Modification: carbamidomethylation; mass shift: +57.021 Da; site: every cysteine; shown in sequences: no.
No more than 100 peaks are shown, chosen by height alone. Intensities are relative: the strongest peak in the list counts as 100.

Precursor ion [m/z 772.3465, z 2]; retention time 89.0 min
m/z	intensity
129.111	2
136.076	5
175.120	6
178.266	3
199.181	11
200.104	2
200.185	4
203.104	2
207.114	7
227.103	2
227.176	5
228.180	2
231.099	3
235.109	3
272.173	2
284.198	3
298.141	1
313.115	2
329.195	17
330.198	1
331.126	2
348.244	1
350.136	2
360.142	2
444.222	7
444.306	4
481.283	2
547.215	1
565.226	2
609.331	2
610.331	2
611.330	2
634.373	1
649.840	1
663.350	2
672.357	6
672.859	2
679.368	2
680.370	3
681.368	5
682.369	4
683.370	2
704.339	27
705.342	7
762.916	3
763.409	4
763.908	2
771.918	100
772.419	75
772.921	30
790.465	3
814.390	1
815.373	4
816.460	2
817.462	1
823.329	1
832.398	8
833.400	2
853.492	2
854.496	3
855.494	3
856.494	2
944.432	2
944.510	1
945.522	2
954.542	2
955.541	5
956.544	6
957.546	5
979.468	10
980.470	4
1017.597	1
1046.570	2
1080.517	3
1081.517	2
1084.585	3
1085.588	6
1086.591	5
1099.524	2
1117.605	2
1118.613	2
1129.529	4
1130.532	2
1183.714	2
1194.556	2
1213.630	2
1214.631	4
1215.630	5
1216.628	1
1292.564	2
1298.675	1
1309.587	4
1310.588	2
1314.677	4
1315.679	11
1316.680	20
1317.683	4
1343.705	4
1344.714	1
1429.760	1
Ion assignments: 175.12 = y1, 272.17 = y2, 329.20 = y3, 444.22 = y4, 704.34 = y6, 832.40 = y7, 979.47 = y8, 1080.52 = y9, 1194.56 = y10, 1309.59 = y11, 235.11 = b2, 350.14 = b3, 565.23 = b5, 815.37 = y7-17, 1292.56 = y11-17, 547.22 = b5-18, 823.33 = b7-17, 207.11 = a2, 313.12 = DNT-18 internal, 331.13 = DNT internal, 136.08 = immonium Y, 330.20 = y3 13C, 705.34 = y6 13C, 833.40 = y7 13C, 980.47 = y8 13C, 1081.52 = y9 13C, 1310.59 = y11 13C
Candidate peptides: {"AYDNTFQPYN(deam)GPR": 0.99}
Modified residues: deamidation on N10; Elemental formula: C69H94N18O23; Share of listed intensity explained: 24%; Backbone bonds with an ion: 10 of 12; Species: Rhizobium etli; Measured neutral mass: 1542.678 Da; Residues whose order the peaks leave open: A1-Y2, P8-Y9

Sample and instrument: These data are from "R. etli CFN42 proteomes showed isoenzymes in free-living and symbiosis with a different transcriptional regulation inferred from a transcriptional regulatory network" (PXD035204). Sample origin: Rhizobium etli CFN 42. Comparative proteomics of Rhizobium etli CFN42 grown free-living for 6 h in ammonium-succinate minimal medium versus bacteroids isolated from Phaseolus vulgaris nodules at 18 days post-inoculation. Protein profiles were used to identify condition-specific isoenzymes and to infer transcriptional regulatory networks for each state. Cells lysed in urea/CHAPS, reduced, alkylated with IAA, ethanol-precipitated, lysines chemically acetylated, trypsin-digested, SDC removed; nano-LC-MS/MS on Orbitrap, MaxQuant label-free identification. Conditions of this sample: strain: CFN42; material: bacteroids from root nodules; setting: symbiosis with Phaseolus vulgaris; time: 18 days post-inoculation. The enzyme used for digestion was trypsin. Fragment spectra were generated by HCD and measured on LTQ.